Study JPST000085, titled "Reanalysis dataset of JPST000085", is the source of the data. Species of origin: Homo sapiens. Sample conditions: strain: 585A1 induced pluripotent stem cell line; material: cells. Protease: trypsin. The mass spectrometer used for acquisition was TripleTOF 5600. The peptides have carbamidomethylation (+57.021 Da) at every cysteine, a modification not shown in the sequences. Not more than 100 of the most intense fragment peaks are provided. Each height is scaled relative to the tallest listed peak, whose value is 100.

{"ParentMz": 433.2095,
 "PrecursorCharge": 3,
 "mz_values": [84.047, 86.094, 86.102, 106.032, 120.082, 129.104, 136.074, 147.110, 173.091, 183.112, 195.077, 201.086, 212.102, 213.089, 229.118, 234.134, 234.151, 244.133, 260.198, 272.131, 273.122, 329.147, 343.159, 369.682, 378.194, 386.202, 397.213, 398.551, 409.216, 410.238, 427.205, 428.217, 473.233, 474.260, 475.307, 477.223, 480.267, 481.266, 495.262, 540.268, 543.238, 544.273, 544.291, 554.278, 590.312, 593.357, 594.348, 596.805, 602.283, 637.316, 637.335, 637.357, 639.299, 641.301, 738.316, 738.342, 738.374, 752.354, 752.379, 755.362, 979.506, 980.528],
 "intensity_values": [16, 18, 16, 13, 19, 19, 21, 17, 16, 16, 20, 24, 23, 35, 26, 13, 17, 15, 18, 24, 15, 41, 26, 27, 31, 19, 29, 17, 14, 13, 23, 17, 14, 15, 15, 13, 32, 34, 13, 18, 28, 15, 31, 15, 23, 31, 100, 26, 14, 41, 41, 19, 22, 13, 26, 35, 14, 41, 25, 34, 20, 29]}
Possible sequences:
#1 AEQVDPNFYSK | confident, 99%
Mods: none | Calculated mass: 1296.5986 Da | Error: +6.2 ppm | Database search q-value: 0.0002 | Source protein: Regulator of microtubule dynamics protein 1 (RMDN1, Q96DB5) | Residues: 251-261 | Order taken from the database: A1-E2, P6-N7, Y9-S10
Peak labels: [(120.082, "F immonium"), (129.104, "y1-18"), (136.074, "Y immonium"), (147.110, "y1"), (173.091, "a2"), (201.086, "b2"), (329.147, "b3"), (343.159, "int QVD"), (369.682, "y6-17^2"), (378.194, "y6^2"), (397.213, "y3"), (427.205, "prec-18^3"), (428.217, "b4"), (540.268, "y9-18^2"), (543.238, "b5"), (544.273, "y4"), (641.301, "y5-17"), (738.342, "y6-17"), (755.362, "y6")]